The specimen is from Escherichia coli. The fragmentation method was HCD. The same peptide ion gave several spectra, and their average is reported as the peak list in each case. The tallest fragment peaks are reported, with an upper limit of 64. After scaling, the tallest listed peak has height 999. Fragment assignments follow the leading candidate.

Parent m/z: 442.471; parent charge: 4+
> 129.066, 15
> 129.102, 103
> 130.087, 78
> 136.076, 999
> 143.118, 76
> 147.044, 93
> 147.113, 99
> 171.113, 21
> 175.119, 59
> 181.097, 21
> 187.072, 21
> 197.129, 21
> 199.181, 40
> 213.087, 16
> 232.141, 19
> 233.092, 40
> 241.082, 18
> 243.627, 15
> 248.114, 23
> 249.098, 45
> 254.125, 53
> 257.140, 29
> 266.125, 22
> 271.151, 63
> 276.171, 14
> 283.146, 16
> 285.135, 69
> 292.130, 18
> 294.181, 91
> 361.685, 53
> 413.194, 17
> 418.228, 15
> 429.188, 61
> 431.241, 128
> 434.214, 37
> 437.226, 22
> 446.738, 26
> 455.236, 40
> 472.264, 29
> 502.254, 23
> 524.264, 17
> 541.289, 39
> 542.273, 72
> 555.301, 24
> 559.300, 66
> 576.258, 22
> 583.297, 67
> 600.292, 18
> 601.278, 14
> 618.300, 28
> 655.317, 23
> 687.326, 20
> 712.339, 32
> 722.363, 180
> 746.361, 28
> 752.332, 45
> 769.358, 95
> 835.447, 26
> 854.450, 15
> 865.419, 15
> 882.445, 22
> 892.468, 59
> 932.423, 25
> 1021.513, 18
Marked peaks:
y1 +K	147.11
y2 +F	294.18
y3 +H	431.24
y4 +Q	559.30
y5 +Y	722.36
y5^2	361.69
y6 +L	835.45
y6^2	418.23
y7 +G	892.47
y7^2	446.74
y8 +E	1021.51
b3 +YNR	434.21
b5 +PS	618.30
b6 +Q	746.36
b8 +EG	932.42
y1-18	129.10
y1-17	130.09
y2-18	276.17
y4-18	541.29
y4-17	542.27
y8-18^2	502.25
b5-18	600.29
b5-17	601.28
internal GL-28	143.12
internal GL	171.11
internal EG	187.07
internal HF-28	257.14
internal QH	266.13
internal NR	271.15
internal HF	285.14
internal YQ	292.13
internal QHF	413.19
internal YQH	429.19
internal NRPS	455.24
internal YQHF	576.26
immonium Y	136.08
Top candidate: YNRPSQEGLYQHFK
Certainty: 99%
Next best: none
Formula: C80H115N23O23; Explained intensity: 75%; Bonds covered: 10 of 13; Protein match: 4-hydroxy-tetrahydrodipicolinate synthase (dapA, P0A6L2); Taxon: Escherichia coli